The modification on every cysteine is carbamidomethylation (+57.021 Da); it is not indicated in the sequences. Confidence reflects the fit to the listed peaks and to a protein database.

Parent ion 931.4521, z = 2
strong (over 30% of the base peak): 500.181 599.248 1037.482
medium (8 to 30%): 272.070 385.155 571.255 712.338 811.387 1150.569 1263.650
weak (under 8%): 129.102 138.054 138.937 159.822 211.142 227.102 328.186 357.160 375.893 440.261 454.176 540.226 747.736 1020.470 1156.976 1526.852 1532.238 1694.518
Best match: CQ(-17.03)LDVLLPEPNCPAPR
Match confidence: medium
Other contenders: none close
Observed mass: 1860.890 Da
Fragment assignments:
211.142	internal-LP
227.102	internal-PE
272.070	b2
328.186	internal-LDV
357.160	a3
385.155	b3
440.261	y4
500.181	b4
540.226	internal-PNCPA
571.255	a5
599.248	b5
712.338	b6
811.387	y7
1037.482	y9
1150.569	y10
1263.650	y11

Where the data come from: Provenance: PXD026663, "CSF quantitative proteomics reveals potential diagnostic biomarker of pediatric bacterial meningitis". Biological source: Homo sapiens. The sample: material: cerebrospinal fluid. The sample was digested using trypsin. Note that the instrument was Q Exactive. Peaks come from MaxQuant's processed lists, in which most multiply charged fragments are given as 1+.